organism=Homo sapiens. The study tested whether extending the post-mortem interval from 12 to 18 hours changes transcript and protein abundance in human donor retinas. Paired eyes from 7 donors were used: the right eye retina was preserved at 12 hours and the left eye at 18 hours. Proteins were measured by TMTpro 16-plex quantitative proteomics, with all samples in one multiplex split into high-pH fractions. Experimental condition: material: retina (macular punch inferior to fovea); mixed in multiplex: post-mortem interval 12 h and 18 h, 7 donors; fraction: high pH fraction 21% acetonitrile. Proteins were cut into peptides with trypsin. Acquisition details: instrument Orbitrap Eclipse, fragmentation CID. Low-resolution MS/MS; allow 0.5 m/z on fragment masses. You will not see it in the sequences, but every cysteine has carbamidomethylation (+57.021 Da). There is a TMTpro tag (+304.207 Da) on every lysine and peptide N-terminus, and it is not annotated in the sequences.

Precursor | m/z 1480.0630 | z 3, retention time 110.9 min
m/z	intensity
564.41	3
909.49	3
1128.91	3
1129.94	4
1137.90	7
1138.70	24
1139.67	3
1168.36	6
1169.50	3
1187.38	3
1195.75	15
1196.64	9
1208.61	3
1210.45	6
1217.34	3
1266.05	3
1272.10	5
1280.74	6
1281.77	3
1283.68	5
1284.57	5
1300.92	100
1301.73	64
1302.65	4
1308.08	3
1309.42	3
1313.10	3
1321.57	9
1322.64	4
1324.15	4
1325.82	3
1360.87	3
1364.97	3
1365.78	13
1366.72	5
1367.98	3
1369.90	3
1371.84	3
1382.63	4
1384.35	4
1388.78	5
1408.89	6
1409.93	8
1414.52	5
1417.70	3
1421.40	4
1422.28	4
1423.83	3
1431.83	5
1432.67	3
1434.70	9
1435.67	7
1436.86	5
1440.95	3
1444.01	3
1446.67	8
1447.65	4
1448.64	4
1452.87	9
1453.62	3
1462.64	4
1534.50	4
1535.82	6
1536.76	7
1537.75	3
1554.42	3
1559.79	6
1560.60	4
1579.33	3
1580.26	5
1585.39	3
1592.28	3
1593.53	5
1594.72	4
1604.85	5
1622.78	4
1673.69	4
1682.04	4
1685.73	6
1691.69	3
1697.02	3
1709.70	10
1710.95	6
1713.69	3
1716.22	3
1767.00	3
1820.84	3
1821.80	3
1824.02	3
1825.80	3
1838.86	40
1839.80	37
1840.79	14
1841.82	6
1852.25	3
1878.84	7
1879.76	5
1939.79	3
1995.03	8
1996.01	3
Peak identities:
y2 +IK 564.41
y5 +DTE 909.49
y8 +DCV 1283.68
y9 +Y 1446.67
y13 1878.84
y18(2+) 1195.75
y20(2+) +PL 1300.92
b8 1208.61
b9 +I 1321.57
b10 +L 1434.70
b11 +T 1535.82
b12 +S 1622.78
b13 +S 1709.70
b14 +E 1838.86
b10-NH3 1417.70
b14-H2O 1820.84
y8 M+1 1284.57
b9 M+1 1322.64
b10 M+1 1435.67
y9 M+1 1447.65
b11 M+1 1536.76
b14 M+1 1839.80
y13 M+1 1879.76
Best candidate: QGLEAM(ox)EEILTSSEPLDPAEVGDLFYDCVDTEIK (confidence 99%)
Formula: C181[13C]14H307N39[15N]4O69S2
Theoretical neutral mass: 4437.1628 Da
Share of listed intensity explained: 42%
Bonds covered: 13 of 33
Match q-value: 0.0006
Source protein: Secernin-1 (SCRN1, Q12765)
Position in protein: 378-411
Organism: Homo sapiens